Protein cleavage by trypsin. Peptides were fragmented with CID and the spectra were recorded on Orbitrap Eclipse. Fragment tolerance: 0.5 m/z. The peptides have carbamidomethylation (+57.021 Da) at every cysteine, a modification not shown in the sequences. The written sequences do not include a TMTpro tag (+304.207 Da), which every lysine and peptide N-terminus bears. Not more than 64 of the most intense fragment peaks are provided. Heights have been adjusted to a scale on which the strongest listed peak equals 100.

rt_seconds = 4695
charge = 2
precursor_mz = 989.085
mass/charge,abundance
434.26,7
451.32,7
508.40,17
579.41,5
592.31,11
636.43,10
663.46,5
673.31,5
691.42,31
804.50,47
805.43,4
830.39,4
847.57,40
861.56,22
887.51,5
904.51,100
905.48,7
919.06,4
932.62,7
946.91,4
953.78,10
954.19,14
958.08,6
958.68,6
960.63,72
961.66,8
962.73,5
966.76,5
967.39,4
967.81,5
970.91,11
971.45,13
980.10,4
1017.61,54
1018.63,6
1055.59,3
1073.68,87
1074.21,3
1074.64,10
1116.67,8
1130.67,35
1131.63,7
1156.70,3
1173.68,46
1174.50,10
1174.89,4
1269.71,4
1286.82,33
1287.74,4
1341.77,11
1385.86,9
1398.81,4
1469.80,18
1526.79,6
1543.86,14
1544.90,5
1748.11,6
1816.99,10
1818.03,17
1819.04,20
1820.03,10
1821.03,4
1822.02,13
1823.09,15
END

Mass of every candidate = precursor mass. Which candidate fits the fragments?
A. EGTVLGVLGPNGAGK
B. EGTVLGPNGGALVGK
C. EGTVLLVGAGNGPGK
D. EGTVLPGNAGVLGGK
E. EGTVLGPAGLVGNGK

EGTVLGVLGPNGAGK, choice A. Matches among the b and y ions: 24 for A, 16 for B, 15 for C, 14 for D and 15 for E.

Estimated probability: 0.99
Fragment annotation:
904.51 y7
1073.68 b8
960.63 b7
1017.61 y8
804.50 b5
1173.68 y10
847.57 y6
1130.67 b9
1286.82 y11
691.42 b4
861.56 b6
1469.80 b13
508.40 y2
1543.86 y14
592.31 b3
1341.77 b11
636.43 y4
1174.50 y10 isotope
1385.86 y12
961.66 b7 isotope
1116.67 y9
1131.63 b9 isotope
905.48 y7 isotope
451.32 y1
434.26 b1
932.62 a7
1018.63 y8 isotope
1526.79 b14
673.31 b4-H2O
887.51 y7-NH3
1544.90 y14 isotope
663.46 a4
579.41 y3
805.43 b5 isotope
1398.81 b12
830.39 y6-NH3
1269.71 y11-NH3
1287.74 y11 isotope
980.10 precursor-H2O++
1156.70 y10-NH3
1055.59 b8-H2O